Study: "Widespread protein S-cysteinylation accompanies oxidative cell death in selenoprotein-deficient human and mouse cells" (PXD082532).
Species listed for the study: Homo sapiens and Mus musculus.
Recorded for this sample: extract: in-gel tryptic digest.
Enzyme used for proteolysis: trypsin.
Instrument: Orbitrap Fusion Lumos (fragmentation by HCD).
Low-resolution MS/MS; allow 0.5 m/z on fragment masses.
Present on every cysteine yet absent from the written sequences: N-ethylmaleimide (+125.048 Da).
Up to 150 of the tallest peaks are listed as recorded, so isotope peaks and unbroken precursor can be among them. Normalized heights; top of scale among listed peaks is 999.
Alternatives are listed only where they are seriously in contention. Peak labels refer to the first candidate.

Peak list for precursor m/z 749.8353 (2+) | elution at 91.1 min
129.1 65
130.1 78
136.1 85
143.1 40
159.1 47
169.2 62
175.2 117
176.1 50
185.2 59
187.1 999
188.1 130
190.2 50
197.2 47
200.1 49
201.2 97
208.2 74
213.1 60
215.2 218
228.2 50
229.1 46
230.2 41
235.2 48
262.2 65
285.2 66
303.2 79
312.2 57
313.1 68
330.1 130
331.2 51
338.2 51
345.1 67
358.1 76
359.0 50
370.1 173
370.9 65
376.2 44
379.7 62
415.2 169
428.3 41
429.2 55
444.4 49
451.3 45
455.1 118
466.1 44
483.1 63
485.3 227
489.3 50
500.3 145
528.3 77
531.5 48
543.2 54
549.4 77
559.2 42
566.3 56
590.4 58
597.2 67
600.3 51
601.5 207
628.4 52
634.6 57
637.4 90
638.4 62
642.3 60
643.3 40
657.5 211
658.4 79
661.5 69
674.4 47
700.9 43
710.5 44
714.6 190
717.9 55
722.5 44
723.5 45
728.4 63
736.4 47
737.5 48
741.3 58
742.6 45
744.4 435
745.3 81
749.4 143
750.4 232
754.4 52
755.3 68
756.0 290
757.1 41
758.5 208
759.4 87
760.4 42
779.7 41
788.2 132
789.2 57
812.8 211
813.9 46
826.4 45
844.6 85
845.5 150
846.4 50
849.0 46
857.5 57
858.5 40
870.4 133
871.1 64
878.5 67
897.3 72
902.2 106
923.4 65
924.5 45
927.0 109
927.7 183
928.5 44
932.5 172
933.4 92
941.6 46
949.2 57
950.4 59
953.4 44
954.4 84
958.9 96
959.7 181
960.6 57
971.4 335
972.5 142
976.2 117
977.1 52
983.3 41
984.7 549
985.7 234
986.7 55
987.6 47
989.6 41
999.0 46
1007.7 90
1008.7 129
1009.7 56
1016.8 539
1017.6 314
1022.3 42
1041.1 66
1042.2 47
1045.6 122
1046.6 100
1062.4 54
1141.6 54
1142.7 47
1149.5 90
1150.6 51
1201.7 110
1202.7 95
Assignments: y1+ = 175.2, y2+ = 338.2, y3+ = 485.3, y4+ = 600.3, y6+ = 744.4, y7+ = 857.5, y8+ = 971.4, y10+ = 1141.6, b2+ = 358.1, b3+ = 415.2, b4+ = 528.3, b5+ = 642.3, a1+ = 201.2, a2+ = 330.1, a4+ = 500.3, Y immonium = 136.1, y6+ isotope = 745.3, y7+ isotope = 858.5, y8+ isotope = 972.5, y10+ isotope = 1142.7
Top hit: CEGINISGN(deam)FYR
Match probability: 0.98
Modifications: deamidation on N9
Error: +0.1 ppm
Intensity explained: 17%
Bonds covered: 9 of 11
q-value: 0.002
Neutral mass: 1497.656 Da
Stretches of unproven order: C1-E2, S7-G8